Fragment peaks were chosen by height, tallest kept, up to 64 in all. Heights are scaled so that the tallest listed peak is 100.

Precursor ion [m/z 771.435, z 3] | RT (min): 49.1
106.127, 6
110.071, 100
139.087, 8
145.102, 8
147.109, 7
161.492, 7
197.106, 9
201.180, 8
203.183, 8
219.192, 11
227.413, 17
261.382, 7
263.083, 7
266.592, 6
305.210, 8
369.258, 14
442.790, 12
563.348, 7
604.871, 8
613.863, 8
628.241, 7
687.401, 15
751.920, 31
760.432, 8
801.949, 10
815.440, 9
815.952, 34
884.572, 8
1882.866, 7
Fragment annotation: 369.26 is b1++ +(itraq8)-K(itraq8); 884.57 is b2 +F; 442.79 is b2++; 563.35 is b5++ +PSG; 613.86 is b6++ +T; 687.40 is b7++ +F; 751.92 is b8++ +E; 815.95 is b9++ +Q; 110.07 is Imm-H; 305.21 is intact tag
Shortlist: {"(itraq8)-K(itraq8)FPSGTFEQISHLVN": 0.99}
Chemical formula: C92[13C]14H166N26[15N]2O29; Calculated monoisotopic mass: 2311.2786 Da; Explained intensity: 60%; Bond coverage: 7 of 14; Specificity: one end was not made by the enzyme; Order not shown by the fragments: P3-G5, I10-N15

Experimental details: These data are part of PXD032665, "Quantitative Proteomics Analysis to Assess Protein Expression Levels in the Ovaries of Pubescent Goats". The sample under study is from Capra hircus. Conditions of this sample: strain: Anhui white goat; material: ovary; itraq mix: prepubertal and pubertal ovaries. Proteolysis: trypsin. Recorded on Q Exactive HF.